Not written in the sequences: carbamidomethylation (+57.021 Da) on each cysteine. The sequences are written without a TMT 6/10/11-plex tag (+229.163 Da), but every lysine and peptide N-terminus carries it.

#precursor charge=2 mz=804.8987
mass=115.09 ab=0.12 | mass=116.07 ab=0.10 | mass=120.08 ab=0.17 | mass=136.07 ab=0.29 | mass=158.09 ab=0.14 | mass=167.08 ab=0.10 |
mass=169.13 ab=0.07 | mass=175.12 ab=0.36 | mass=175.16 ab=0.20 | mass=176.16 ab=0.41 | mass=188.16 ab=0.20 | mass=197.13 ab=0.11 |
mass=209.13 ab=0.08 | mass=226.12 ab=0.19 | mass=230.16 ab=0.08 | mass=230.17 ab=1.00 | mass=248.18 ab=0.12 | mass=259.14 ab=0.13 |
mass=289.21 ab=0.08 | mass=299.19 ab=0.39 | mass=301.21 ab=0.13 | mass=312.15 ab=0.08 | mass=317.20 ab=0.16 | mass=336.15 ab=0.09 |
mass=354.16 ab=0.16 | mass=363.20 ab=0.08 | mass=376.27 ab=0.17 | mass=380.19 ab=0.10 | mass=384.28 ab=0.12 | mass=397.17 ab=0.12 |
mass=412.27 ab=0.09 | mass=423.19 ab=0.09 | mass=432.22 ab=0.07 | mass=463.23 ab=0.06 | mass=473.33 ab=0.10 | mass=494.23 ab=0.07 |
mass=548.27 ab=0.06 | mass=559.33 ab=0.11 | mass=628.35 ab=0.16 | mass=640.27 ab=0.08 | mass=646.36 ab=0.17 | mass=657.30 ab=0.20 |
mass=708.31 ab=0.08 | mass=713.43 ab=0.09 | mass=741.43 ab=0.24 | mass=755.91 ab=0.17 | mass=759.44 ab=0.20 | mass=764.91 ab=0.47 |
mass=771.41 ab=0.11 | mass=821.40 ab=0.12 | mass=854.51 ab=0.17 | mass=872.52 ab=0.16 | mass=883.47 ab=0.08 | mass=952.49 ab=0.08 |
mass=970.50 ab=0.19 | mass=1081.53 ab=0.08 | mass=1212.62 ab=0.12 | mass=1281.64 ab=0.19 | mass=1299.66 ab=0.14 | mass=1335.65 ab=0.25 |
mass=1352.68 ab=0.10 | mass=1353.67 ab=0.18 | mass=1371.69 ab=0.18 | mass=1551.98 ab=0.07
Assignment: S[Phospho]LESLIYMSTR
Confidence: firm
Modifications: phosphorylation on S1
Chemical formula: C64[13C]4H115N15[15N]O24PS
Monoisotopic mass: 1607.7833 Da
Bonds covered: 7 of 10
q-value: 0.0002
Protein match: Sciellin (SCEL, O95171)
Taxon: Homo sapiens
Precursor neutral mass: 1607.783 Da
Matched peaks:
mass=115.09 ab=0.12 label=unknown | mass=116.07 ab=0.10 label=unknown | mass=120.08 ab=0.17 label=unknown | mass=136.07 ab=0.29 label=imm Y | mass=158.09 ab=0.14 label=y1-17 | mass=167.08 ab=0.10 label=unknown |
mass=169.13 ab=0.07 label=unknown | mass=175.12 ab=0.36 label=y1 | mass=175.16 ab=0.20 label=unknown | mass=176.16 ab=0.41 label=unknown | mass=188.16 ab=0.20 label=unknown | mass=197.13 ab=0.11 label=unknown |
mass=209.13 ab=0.08 label=unknown | mass=226.12 ab=0.19 label=unknown | mass=230.16 ab=0.08 label=unknown | mass=230.17 ab=1.00 label=whole tag | mass=248.18 ab=0.12 label=unknown | mass=259.14 ab=0.13 label=y2-17 |
mass=289.21 ab=0.08 label=unknown | mass=299.19 ab=0.39 label=unknown | mass=301.21 ab=0.13 label=unknown | mass=312.15 ab=0.08 label=unknown | mass=317.20 ab=0.16 label=unknown | mass=336.15 ab=0.09 label=unknown |
mass=354.16 ab=0.16 label=unknown | mass=363.20 ab=0.08 label=y3 | mass=376.27 ab=0.17 label=unknown | mass=380.19 ab=0.10 label=unknown | mass=384.28 ab=0.12 label=unknown | mass=397.17 ab=0.12 label=b1 |
mass=412.27 ab=0.09 label=b2-98 | mass=423.19 ab=0.09 label=unknown | mass=432.22 ab=0.07 label=unknown | mass=463.23 ab=0.06 label=unknown | mass=473.33 ab=0.10 label=unknown | mass=494.23 ab=0.07 label=y4 |
mass=548.27 ab=0.06 label=unknown | mass=559.33 ab=0.11 label=unknown | mass=628.35 ab=0.16 label=b4-98 | mass=640.27 ab=0.08 label=y5-17 | mass=646.36 ab=0.17 label=unknown | mass=657.30 ab=0.20 label=y5 |
mass=708.31 ab=0.08 label=b4-18 | mass=713.43 ab=0.09 label=unknown | mass=741.43 ab=0.24 label=b5-98 | mass=755.91 ab=0.17 label=parent-98^2 | mass=759.44 ab=0.20 label=unknown | mass=764.91 ab=0.47 label=unknown |
mass=771.41 ab=0.11 label=unknown | mass=821.40 ab=0.12 label=b5-18 | mass=854.51 ab=0.17 label=b6-98 | mass=872.52 ab=0.16 label=unknown | mass=883.47 ab=0.08 label=y7 | mass=952.49 ab=0.08 label=b6 |
mass=970.50 ab=0.19 label=y8 | mass=1081.53 ab=0.08 label=y9-18 | mass=1212.62 ab=0.12 label=y10 | mass=1281.64 ab=0.19 label=unknown | mass=1299.66 ab=0.14 label=unknown | mass=1335.65 ab=0.25 label=unknown |
mass=1352.68 ab=0.10 label=unknown | mass=1353.67 ab=0.18 label=unknown | mass=1371.69 ab=0.18 label=unknown | mass=1551.98 ab=0.07 label=unknown

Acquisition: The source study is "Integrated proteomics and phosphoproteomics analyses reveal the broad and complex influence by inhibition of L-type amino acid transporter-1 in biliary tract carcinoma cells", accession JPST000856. Species: Homo sapiens. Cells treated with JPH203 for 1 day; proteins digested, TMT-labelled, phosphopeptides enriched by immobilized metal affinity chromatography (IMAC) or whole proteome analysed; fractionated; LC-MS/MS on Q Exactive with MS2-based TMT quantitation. Experimental condition: strain: KKU-213; material: biliary tract cancer cells; extract: IMAC phosphopeptide enrichment. The digestion used trypsin. Measurements were performed with Q Exactive as the instrument.